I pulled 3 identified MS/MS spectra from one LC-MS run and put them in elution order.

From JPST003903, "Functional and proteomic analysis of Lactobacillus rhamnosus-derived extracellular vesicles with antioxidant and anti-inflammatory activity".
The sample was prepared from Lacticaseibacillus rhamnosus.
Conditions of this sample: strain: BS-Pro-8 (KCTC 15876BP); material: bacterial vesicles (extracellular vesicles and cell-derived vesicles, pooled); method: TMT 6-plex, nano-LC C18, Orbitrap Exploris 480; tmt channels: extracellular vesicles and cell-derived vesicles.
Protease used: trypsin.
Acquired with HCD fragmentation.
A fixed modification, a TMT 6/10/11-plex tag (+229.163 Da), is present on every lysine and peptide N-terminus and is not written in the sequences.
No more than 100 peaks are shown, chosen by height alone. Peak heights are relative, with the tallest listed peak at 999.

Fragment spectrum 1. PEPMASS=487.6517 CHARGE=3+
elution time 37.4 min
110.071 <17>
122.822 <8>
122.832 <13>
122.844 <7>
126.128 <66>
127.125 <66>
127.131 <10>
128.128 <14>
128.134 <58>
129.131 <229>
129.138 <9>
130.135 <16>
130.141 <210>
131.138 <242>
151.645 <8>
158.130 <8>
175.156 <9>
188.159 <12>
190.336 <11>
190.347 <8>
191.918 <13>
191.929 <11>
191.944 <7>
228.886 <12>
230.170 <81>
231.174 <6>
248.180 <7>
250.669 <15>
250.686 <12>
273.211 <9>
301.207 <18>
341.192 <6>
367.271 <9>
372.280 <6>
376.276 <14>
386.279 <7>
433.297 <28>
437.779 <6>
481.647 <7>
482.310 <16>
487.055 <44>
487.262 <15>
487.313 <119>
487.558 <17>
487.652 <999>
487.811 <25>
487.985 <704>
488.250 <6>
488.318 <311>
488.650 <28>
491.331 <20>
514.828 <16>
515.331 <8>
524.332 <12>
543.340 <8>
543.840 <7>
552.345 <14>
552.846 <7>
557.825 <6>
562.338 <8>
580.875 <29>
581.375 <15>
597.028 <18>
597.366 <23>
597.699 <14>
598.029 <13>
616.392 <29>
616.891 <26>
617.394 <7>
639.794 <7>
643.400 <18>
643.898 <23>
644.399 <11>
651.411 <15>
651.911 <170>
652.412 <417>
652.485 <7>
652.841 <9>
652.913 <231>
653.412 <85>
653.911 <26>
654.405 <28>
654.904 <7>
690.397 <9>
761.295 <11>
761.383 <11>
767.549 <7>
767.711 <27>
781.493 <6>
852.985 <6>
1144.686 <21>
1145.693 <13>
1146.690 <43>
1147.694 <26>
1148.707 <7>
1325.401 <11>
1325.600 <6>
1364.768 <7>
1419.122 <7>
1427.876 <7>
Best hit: ALKQEGK (90%)
Mods: only the fixed ones; Residues whose order the peaks leave open: none
Identified fragments: tag reporter at 126.128 | tag reporter at 127.125 | tag reporter at 127.131 | tag reporter at 128.128 | tag reporter at 128.134 | tag reporter at 129.131 | tag reporter at 129.138 | tag reporter at 130.135 | tag reporter at 130.141 | tag reporter at 131.138 | cleaved tag at 230.170 | cleaved tag M+1 at 231.174 | a1 at 273.211 | b1 at 301.207 | y1 at 376.276 | b3++ at 386.279 | y2 at 433.297 | prec-H2O+++ at 481.647 | prec+++ at 487.652 | prec+++ M+1 at 487.985 | prec+++ M+2 at 488.318 | prec+++ M+3 at 488.650 | b5++ at 514.828 | b5++ M+1 at 515.331 | y5++ at 524.332 | b6++ at 543.340 | b6++ M+1 at 543.840 | y3 at 562.338 | y6++ at 580.875 | y6++ M+1 at 581.375 | y4 at 690.397

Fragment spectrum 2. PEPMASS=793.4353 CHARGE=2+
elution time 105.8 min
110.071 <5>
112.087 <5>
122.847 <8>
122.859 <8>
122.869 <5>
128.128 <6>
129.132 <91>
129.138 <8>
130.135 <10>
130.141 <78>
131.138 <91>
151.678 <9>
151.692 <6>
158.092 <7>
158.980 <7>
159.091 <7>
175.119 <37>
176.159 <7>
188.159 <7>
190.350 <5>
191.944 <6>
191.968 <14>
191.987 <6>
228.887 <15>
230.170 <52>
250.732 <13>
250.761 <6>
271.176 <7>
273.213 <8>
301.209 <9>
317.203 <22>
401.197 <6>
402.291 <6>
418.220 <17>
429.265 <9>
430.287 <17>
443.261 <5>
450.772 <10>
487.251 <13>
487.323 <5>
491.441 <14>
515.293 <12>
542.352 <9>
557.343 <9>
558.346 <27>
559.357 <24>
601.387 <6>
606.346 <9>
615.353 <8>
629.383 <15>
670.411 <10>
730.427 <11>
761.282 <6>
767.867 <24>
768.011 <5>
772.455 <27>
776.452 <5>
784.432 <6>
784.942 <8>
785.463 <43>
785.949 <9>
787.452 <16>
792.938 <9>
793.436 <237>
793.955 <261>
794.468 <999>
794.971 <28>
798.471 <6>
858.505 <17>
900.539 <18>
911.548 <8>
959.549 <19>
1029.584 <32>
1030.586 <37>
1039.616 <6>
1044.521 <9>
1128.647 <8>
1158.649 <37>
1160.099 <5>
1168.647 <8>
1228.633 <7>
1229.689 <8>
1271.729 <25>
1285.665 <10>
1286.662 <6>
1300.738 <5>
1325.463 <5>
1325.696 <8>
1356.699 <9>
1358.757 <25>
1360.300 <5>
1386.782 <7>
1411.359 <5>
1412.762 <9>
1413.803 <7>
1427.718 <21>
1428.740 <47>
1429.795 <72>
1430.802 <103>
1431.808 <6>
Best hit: AGAIQQLQEWGR (90%)
Mods: only the fixed ones; Protein's organism: Lacticaseibacillus rhamnosus; Residues whose order the peaks leave open: W10-G11
Identified fragments: R-NH3 immonium at 112.087 | tag reporter at 128.128 | tag reporter at 129.132 | tag reporter at 129.138 | tag reporter at 130.135 | tag reporter at 130.141 | tag reporter at 131.138 | y1-NH3 at 158.092 | W immonium at 159.091 | y1 at 175.119 | cleaved tag at 230.170 | a1 at 273.213 | b1 at 301.209 | y3-NH3 at 401.197 | y3 at 418.220 | b3 at 429.265 | b4 at 542.352 | b5 at 670.411 | prec-H2O++ at 784.432 | prec++ at 793.436 | b6 at 798.471 | b7 at 911.548 | b8 at 1039.616 | y8 at 1044.521 | b9 at 1168.647 | y10 at 1228.633 | y11 at 1285.665 | y11 M+1 at 1286.662

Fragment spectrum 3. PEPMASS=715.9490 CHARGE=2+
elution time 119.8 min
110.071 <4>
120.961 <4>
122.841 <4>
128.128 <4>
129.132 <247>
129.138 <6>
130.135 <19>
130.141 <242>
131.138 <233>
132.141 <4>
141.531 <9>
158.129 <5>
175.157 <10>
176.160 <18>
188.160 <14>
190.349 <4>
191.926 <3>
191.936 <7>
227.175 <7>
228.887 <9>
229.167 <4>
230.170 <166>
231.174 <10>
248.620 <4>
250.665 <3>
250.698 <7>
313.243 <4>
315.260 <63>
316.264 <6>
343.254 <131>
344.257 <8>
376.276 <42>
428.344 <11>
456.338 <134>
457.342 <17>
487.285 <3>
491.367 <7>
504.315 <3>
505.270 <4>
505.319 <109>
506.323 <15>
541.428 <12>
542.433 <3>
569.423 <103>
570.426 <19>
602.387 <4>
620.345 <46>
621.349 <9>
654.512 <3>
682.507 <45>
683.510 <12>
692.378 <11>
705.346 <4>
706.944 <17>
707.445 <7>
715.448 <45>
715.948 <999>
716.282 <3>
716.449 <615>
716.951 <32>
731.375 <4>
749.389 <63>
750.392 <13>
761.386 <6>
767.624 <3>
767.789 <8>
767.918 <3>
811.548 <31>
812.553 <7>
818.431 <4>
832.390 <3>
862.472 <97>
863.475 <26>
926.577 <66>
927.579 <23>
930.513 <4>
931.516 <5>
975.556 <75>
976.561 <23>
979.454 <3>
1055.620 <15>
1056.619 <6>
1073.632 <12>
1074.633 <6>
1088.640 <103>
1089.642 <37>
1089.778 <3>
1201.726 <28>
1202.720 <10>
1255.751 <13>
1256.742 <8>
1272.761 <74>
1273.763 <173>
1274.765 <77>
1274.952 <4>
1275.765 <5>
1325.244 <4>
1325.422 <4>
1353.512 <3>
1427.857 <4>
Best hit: ILIIEDEK (99%)
Mods: only the fixed ones; Protein's organism: Lacticaseibacillus rhamnosus; Residues whose order the peaks leave open: none
Identified fragments: tag reporter at 128.128 | tag reporter at 129.132 | tag reporter at 129.138 | tag reporter at 130.135 | tag reporter at 130.141 | tag reporter at 131.138 | tag reporter M+1 at 132.141 | internal-LI at 227.175 | cleaved tag at 230.170 | cleaved tag M+1 at 231.174 | a1 at 315.260 | a1 M+1 at 316.264 | b1 at 343.254 | b1 M+1 at 344.257 | y1 at 376.276 | a2 at 428.344 | b2 at 456.338 | b2 M+1 at 457.342 | y2 at 505.319 | y2 M+1 at 506.323 | a3 at 541.428 | a3 M+1 at 542.433 | b3 at 569.423 | b3 M+1 at 570.426 | y3 at 620.345 | y3 M+1 at 621.349 | a4 at 654.512 | b4 at 682.507 | b4 M+1 at 683.510 | prec-H2O++ at 706.944 | prec-H2O++ M+1 at 707.445 | prec++ at 715.948 | prec++ M+1 at 716.449 | prec++ M+2 at 716.951 | y4-H2O at 731.375 | y4 at 749.389 | y4 M+1 at 750.392 | b5 at 811.548 | b5 M+1 at 812.553 | y5 at 862.472 | y5 M+1 at 863.475 | b6 at 926.577 | b6 M+1 at 927.579 | y6 at 975.556 | y6 M+1 at 976.561 | b7 at 1055.620 | b7 M+1 at 1056.619 | y7 at 1088.640 | y7 M+1 at 1089.642